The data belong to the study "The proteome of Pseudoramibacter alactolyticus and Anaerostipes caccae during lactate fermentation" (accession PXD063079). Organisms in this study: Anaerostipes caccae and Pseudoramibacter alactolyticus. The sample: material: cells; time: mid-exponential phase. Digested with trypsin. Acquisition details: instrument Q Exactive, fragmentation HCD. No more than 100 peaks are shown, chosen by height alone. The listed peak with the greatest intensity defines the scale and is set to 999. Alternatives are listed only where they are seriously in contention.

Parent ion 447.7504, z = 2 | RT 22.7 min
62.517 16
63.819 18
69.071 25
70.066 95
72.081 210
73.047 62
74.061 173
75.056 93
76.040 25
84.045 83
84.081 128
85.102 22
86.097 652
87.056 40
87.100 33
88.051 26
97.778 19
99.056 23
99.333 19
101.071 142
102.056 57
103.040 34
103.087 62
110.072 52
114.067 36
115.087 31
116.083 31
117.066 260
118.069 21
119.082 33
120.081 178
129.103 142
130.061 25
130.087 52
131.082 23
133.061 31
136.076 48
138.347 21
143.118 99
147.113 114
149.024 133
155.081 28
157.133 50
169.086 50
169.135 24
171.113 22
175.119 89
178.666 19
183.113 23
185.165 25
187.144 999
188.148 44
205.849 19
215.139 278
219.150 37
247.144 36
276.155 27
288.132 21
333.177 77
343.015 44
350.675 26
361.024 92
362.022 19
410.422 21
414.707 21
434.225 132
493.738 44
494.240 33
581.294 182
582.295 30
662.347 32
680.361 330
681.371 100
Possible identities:
* TLVFTGEK	near certain, 99%
PTMs: none; Elemental formula: C41H67N9O13; Calculated mass: 893.4858 Da; Explained intensity: 65%; Protein's organism: Anaerostipes caccae; Residues the ladder does not order: T1-L2
Matched peaks:
72.08 immonium V
74.06 a1+
84.05 immonium E-H2O
84.08 immonium K-NH3
86.10 immonium L/I
87.10 immonium L/I iso1
102.06 immonium E
120.08 immonium F
129.10 y1-H2O+
130.09 y1-NH3+
147.11 y1+
187.14 a2+
188.15 a2+ iso1
215.14 b2+
219.15 VF-CO internal
247.14 VF internal
276.16 y2+
333.18 y3+
434.23 y4+
581.29 y5+
582.30 y5+ iso1
662.35 y6-H2O+
680.36 y6+
681.37 y6+ iso1